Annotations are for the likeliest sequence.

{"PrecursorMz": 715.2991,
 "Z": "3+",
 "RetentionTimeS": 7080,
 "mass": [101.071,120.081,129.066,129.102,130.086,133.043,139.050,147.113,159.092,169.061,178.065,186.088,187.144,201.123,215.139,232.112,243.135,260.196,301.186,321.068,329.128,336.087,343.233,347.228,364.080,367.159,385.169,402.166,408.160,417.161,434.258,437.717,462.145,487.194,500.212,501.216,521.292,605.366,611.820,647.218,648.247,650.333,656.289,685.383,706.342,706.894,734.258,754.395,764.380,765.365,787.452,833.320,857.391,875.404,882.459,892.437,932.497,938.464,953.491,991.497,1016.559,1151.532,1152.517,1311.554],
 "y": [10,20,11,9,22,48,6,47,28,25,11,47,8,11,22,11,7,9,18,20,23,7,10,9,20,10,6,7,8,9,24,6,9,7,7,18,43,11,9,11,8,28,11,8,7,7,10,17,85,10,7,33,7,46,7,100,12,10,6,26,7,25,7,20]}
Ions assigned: 147.113 -> y1 | 260.196 -> y2 | 347.228 -> y3 | 434.258 -> y4 | 521.292 -> y5 | 650.333 -> y6 | 764.380 -> y7 | 892.437 -> y8 | 991.497 -> y9 | 1151.532 -> y10 | 1311.554 -> y11 | 656.289 -> y11++ | 186.088 -> b2 | 487.194 -> b4 | 647.218 -> b5 | 734.258 -> b6 | 833.320 -> b7 | 129.102 -> y1-H2O | 130.086 -> y1-NH3 | 875.404 -> y8-NH3 | 437.717 -> y8-H2O++ | 169.061 -> b2-NH3 | 201.123 -> int SL | 321.068 -> int C[Carbamidomethyl]C[Carbamidomethyl] | 462.145 -> int WDC[Carbamidomethyl] | 101.071 -> Q immonium | 133.043 -> C(cam) immonium | 159.092 -> W immonium
Proposed peptide: GQWDC[Carbamidomethyl]SVC[Carbamidomethyl]C[Carbamidomethyl]VQNESSSLK (0.99)
PTMs: carbamidomethylation on C5, carbamidomethylation on C8 and carbamidomethylation on C9 | Elemental formula: C85H134N26O33S3 | Protein's organism: Homo sapiens | Measured neutral mass: 2142.875 Da | Stretches of unproven order: G1-Q2, W3-D4

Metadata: The sample comes from Homo sapiens. Recorded for this sample: material: colorectal tissue, microdissected cells (FFPE); clinical group: adenoma. Protease for the digest: trypsin. Precursors were fragmented using HCD.